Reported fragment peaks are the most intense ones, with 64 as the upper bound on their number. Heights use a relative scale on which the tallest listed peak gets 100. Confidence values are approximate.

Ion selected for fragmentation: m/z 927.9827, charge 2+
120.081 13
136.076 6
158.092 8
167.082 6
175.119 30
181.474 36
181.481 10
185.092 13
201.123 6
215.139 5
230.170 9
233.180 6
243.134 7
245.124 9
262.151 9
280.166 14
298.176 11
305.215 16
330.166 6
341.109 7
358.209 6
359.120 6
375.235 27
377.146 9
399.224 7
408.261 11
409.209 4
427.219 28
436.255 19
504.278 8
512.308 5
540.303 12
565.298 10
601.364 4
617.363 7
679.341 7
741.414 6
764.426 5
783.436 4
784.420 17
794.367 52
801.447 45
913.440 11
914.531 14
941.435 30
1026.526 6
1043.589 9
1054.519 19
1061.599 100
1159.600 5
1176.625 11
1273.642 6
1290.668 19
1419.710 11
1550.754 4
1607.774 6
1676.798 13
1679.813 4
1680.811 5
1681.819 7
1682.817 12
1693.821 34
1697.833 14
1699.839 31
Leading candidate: [TMTpro]-MENDFLPSLELSR, probability 0.99
Precursor error: -0.5 ppm
Backbone bonds with an ion: 11 of 12
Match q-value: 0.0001
Measured neutral mass: 1853.951 Da
Residues whose order the peaks leave open: P7-S8
Peaks accounted for: y1 at 175.119, y2 at 262.151, y3 at 375.235, y4 at 504.278, y5 at 617.363, y7 at 801.447, y8 at 914.531, y9 at 1061.599, y10 at 1176.625, y11 at 1290.668, y12 at 1419.710, b1 at 436.255, b2 at 565.298, b3 at 679.341, b4 at 794.367, b5 at 941.435, b6 at 1054.519, y1-NH3 at 158.092, y2-NH3 at 245.124, y3-NH3 at 358.209, y7-H2O at 783.436, y7-NH3 at 784.420, y9-H2O at 1043.589, y10-NH3 at 1159.600, y11-NH3 at 1273.642, a1 at 408.261, a5 at 913.440, a6 at 1026.526, int PS-H2O at 167.082, int PS at 185.092, int SL at 201.123, int LE-CO at 215.139, int LE at 243.134, int LPS-H2O at 280.166, int LPS at 298.176, int SLE at 330.166, int END-H2O at 341.109, int END at 359.120, int NDF at 377.146, int PSLE at 427.219, int PSLEL at 540.303, immonium F at 120.081, whole tag at 305.215

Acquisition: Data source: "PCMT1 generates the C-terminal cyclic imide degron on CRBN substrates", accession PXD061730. Species in the dataset: Homo sapiens and Mus musculus. Sample details: run type: fraction series; material: hippocampus; tmt channels: wild type and Crbn knockout mice (4 each); fraction: 7. The proteins had been digested by trypsin. Mass spectrometer Orbitrap Eclipse, fragmentation HCD.